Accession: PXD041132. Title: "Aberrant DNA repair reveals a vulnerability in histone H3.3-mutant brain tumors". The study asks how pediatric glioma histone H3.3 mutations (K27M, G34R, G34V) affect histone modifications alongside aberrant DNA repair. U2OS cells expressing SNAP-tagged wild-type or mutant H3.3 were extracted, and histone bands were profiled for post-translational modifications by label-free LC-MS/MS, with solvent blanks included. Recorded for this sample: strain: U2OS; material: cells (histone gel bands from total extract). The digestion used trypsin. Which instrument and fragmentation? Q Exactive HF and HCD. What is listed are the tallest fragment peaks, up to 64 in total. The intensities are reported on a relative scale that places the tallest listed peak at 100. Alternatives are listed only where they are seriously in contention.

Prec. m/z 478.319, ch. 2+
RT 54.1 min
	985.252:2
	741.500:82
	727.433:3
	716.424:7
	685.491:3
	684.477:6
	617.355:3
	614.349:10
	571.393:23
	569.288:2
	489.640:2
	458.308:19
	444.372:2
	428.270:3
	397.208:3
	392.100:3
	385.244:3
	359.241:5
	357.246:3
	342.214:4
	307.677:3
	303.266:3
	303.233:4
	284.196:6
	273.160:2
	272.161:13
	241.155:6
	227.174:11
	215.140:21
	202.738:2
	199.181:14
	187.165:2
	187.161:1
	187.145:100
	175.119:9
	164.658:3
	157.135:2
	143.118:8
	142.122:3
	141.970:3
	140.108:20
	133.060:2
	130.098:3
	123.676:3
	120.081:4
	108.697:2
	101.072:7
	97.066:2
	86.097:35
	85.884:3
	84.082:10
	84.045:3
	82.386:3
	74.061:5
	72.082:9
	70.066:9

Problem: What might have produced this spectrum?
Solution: TLGLLVK(+56.03)R
Estimated confidence: 90%

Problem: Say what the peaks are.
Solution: imm V 72.082 | a1 74.061 | imm L/I 86.097 | y1 175.119 | a2 187.145 | LL-CO internal 199.181 | b2 215.140 | LL internal 227.174 | b3 272.161 | VK(+56.03) internal 284.196 | y2-NH3 342.214 | y2 359.241 | b4 385.244 | y3 458.308 | y4 571.393 | y5 684.477 | y6 741.500

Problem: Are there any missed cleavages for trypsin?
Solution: No, none.

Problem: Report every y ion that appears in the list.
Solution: y1, y2, y3, y4, y5 and y6.

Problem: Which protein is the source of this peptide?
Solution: Partitioning defective 3 homolog (PARD3, Q8TEW0), residues 298 to 305.

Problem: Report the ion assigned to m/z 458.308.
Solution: For m/z 458.308, the assignment is y3: the last 3 residues (VKR), charge 1+.